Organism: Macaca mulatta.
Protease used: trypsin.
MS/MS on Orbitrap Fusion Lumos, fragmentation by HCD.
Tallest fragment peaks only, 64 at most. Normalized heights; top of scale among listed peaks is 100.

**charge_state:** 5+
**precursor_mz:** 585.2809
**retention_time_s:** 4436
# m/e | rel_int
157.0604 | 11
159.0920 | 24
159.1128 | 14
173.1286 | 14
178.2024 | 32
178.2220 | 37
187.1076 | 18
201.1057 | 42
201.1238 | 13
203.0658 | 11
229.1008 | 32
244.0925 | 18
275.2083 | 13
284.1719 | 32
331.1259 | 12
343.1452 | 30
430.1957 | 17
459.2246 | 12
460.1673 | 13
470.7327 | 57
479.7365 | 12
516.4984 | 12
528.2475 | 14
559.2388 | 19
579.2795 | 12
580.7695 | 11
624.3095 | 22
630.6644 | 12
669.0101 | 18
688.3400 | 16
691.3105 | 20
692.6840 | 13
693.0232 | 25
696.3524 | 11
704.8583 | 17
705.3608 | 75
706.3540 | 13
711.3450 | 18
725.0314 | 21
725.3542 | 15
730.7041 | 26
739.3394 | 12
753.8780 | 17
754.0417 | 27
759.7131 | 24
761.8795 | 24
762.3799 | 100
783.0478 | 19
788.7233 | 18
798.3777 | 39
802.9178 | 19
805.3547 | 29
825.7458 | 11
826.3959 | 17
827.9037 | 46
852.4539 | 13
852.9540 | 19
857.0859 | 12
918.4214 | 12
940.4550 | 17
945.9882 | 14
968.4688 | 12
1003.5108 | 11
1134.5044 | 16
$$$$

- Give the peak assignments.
  - 159.0920: imm W
- 159.1128: a2
- 187.1076: b2
- 284.1719: y2
- 331.1259: internal-SDQ
- 430.1957: b4
- 459.2246: y11+++
- 460.1673: internal-SDQE
- 528.2475: y4
- 559.2388: b5
- 624.3095: y10++
- 630.6644: y15+++
- 669.0101: y16+++
- 688.3400: y11++
- 691.3105: y5
- 692.6840: y17+++
- 693.0232: y17+++ iso1
- 730.7041: y18+++
- 759.7131: y19+++
- 788.7233: y20+++
- 802.9178: y13++
- 805.3547: y6
- 852.4539: y14++
- 852.9540: y14++ iso1
- 918.4214: y7
- 1134.5044: y9

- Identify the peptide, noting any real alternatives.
  VSDQESSNADWVTKKLSEINYEDHK - very strong

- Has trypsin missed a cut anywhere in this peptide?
  missed=2; after K14 and K15.

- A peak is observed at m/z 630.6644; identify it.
  m/z 630.6644 represents y15+++, namely the last 15 residues (WVTKKLSEINYEDHK), charge 3+.

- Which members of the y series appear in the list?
  y2, y4, y5, y6, y7, y9, y10, y11, y13, y14, y15, y16, y17, y18, y19 and y20.

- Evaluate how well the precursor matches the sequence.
  With a calculated m/z of 585.2809, the error comes to +0.1 ppm.